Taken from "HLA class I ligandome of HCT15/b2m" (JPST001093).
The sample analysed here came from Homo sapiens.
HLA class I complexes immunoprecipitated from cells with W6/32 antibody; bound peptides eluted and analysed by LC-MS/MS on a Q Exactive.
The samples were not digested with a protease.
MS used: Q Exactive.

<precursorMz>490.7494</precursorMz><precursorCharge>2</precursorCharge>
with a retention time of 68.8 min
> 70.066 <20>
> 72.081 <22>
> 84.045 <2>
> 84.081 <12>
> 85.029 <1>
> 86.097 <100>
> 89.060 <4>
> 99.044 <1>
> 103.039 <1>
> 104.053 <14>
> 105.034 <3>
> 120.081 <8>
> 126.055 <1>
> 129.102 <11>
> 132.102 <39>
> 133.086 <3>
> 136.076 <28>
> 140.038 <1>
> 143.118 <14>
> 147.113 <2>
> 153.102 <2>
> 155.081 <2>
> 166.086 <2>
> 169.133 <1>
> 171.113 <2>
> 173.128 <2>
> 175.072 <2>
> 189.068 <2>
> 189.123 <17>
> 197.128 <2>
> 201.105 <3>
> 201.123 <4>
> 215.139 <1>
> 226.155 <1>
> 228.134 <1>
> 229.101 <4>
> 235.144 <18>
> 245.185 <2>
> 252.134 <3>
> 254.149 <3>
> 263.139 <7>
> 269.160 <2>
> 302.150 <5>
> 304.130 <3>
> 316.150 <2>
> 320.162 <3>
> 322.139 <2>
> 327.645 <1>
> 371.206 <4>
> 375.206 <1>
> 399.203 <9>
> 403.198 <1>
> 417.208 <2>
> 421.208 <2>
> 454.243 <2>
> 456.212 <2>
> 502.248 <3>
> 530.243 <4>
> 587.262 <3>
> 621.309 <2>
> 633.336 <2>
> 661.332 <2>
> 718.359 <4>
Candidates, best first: {"VYPPGFMGL": "99%"}
Formula: C48H69N9O11S | Calculated mass: 979.4837 Da | Precursor mass error: +0.5 ppm | Intensity explained: 73% | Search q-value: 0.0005 | Observed mass: 979.484 Da | Residues the ladder does not order: V1-Y2, P4-F6
Interpreted peaks: {"132.102": "y1", "189.123": "y2", "320.162": "y3", "621.309": "y6", "718.359": "y7", "263.139": "b2", "661.332": "b6", "171.113": "y2-H2O", "235.144": "a2", "633.336": "a6", "155.081": "PG internal", "189.068": "MG internal", "252.134": "PPG internal", "302.150": "PGF internal", "399.203": "PPGF internal", "530.243": "PPGFM internal", "587.262": "PPGFMG internal", "70.066": "imm P", "72.081": "imm V", "86.097": "imm L/I", "104.053": "imm M", "120.081": "imm F", "136.076": "imm Y"}